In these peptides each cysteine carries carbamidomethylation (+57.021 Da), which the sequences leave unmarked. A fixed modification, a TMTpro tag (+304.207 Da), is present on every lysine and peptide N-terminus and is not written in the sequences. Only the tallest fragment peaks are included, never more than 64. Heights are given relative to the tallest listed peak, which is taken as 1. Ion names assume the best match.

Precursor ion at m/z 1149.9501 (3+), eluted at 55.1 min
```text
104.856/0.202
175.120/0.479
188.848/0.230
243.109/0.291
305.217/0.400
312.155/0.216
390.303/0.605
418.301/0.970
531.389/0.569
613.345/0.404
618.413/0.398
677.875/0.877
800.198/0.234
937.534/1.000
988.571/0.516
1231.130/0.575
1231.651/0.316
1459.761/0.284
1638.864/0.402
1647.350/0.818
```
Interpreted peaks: 175.120 = y1 +R, 613.345 = y5, 937.534 = y8 +PVQ, 677.875 = y11 2+ +NFR, 418.301 = b1 +L, 531.389 = b2 +L, 618.413 = b3 +S, 988.571 = b6 +QNQ, 390.303 = a1, 243.109 = int. QN, 305.217 = tag ion
Candidate: LLSQNQPSQIFLSMSDNFRPVQPLNNR [90%]
Elemental formula: C145[13C]7H244N42[15N]2O45S | Monoisotopic mass: 3446.8053 Da | Neutral mass: 3446.828 Da

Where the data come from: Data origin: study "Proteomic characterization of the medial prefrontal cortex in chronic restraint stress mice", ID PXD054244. Species sampled: Mus musculus. Recorded for this sample: material: medial prefrontal cortex. The digest was prepared with trypsin. Note that the instrument was Orbitrap Fusion Lumos.